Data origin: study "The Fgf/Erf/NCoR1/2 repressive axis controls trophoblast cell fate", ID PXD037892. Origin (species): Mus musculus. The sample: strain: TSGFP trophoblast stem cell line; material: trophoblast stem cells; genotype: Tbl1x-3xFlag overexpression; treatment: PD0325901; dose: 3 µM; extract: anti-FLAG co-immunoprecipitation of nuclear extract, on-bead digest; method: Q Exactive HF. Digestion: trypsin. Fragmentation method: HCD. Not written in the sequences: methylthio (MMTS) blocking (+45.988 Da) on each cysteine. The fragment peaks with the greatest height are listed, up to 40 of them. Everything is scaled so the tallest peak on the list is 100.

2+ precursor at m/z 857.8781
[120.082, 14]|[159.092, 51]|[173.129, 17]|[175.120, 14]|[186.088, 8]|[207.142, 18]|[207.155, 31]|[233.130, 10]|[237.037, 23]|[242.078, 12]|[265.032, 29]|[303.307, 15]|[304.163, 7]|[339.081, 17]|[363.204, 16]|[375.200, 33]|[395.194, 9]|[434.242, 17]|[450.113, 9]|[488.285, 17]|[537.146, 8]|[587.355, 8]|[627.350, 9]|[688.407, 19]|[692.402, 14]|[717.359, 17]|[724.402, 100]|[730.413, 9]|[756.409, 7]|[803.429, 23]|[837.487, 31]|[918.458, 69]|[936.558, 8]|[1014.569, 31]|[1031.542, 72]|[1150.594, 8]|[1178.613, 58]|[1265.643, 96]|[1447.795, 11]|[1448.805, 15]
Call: DCGQSFLDDTVIAER
ID confidence: secure
Next best: n/a
PTMs: only the fixed ones
Calculated monoisotopic mass: 1713.7338 Da
Mass error: +4.6 ppm
Intensity explained: 53%
Protein: Paternally-expressed gene 3 protein (Peg3, Q3URU2)
Residues: 1321-1335
Organism: Mus musculus
Peak identities:
[120.082, 14] "Imm-F"|[159.092, 51] "n/a"|[173.129, 17] "n/a"|[175.120, 14] "y1"|[186.088, 8] "int GQ"|[207.142, 18] "n/a"|[207.155, 31] "n/a"|[233.130, 10] "n/a"|[237.037, 23] "a2"|[242.078, 12] "n/a"|[265.032, 29] "b2"|[303.307, 15] "n/a"|[304.163, 7] "y2"|[339.081, 17] "n/a"|[363.204, 16] "n/a"|[375.200, 33] "y3"|[395.194, 9] "n/a"|[434.242, 17] "n/a"|[450.113, 9] "b4"|[488.285, 17] "y4"|[537.146, 8] "b5"|[587.355, 8] "y5"|[627.350, 9] "n/a"|[688.407, 19] "y6"|[692.402, 14] "n/a"|[717.359, 17] "y13-NH3++"|[724.402, 100] "n/a"|[730.413, 9] "n/a"|[756.409, 7] "n/a"|[803.429, 23] "y7"|[837.487, 31] "n/a"|[918.458, 69] "y8"|[936.558, 8] "n/a"|[1014.569, 31] "n/a"|[1031.542, 72] "y9"|[1150.594, 8] "n/a"|[1178.613, 58] "y10"|[1265.643, 96] "y11"|[1447.795, 11] "n/a"|[1448.805, 15] "n/a"